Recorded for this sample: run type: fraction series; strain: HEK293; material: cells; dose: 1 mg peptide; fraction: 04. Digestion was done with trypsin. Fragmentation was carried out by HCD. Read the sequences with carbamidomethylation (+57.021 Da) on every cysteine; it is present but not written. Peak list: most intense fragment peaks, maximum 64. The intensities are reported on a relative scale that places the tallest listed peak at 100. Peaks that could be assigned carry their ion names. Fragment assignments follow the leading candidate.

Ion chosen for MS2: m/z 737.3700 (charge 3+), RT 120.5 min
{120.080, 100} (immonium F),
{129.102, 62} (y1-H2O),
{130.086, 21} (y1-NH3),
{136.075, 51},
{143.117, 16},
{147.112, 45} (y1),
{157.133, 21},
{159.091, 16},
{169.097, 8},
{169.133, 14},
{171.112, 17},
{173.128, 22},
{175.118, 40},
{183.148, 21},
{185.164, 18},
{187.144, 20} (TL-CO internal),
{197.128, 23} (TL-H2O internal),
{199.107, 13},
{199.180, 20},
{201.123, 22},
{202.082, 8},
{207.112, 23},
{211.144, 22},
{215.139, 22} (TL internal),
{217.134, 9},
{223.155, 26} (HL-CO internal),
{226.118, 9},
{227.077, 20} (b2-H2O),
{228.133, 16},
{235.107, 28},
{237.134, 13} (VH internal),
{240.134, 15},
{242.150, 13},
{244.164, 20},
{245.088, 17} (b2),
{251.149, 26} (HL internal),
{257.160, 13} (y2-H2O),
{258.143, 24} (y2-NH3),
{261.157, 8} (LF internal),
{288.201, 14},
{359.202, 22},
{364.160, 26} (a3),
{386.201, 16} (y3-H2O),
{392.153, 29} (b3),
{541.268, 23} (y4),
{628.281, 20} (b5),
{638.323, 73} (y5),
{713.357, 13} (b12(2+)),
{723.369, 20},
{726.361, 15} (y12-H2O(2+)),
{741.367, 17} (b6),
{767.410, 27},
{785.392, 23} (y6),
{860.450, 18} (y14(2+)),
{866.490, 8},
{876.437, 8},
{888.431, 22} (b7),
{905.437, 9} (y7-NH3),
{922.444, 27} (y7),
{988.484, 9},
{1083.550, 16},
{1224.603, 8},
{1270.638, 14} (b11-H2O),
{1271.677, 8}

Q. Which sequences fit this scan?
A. (carb)-SNFVHLFVSTLHFPHEQK
Est. probability: 99%

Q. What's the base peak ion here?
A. m/z 120.080 is identified as immonium F, representing the immonium ion of phenylalanine.

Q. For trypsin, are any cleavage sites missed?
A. Zero.